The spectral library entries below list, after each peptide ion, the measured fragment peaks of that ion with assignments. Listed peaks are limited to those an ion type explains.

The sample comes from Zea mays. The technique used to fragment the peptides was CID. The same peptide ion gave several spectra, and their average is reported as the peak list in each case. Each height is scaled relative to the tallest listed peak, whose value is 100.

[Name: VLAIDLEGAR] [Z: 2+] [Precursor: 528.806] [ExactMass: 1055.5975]
#Product m/z|relative abundance|Ion
957.523|16.0|y9
844.439|100.0|y8
826.434|2.2|y8-H2O
773.405|44.7|y7
660.321|48.6|y6
643.297|3.5|y6-NH3
545.297|15.2|y5
432.212|4.3|y4
415.181|1.1|internal DLEG
303.173|4.9|y3
284.191|7.3|b3
213.157|1.9|b2
Confidence in the match: 99%

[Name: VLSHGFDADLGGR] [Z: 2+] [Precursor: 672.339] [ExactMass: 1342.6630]
#Product m/z|relative abundance|Ion
1131.503|26.3|y11
1044.471|16.7|y10
942.419|15.8|b9
907.413|100.0|y9
850.393|20.9|y8
756.358|11.9|b7
703.325|16.8|y7
663.324|24.8|precursor-H2O^2
622.793|25.7|y12^2
588.297|22.9|y6
566.253|70.0|y11^2
557.245|9.0|y11-H2O^2
522.737|50.6|y10^2
494.262|8.8|b5
437.243|12.7|b4
409.248|8.4|a4
402.237|26.3|y4
Confidence in the match: 99%

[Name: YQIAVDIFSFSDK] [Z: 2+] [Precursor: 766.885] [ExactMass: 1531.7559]
#Product m/z|relative abundance|Ion
1241.630|59.4|y11
1128.544|100.0|y10
1057.509|56.2|y9
958.442|69.7|y8
843.410|16.9|y7
730.339|43.4|y6
690.338|18.8|b6
583.263|29.6|y5
496.237|11.1|y4
477.254|10.4|b4 isotope
476.243|36.6|b4
405.207|30.4|b3
292.125|88.7|b2
Confidence in the match: 99%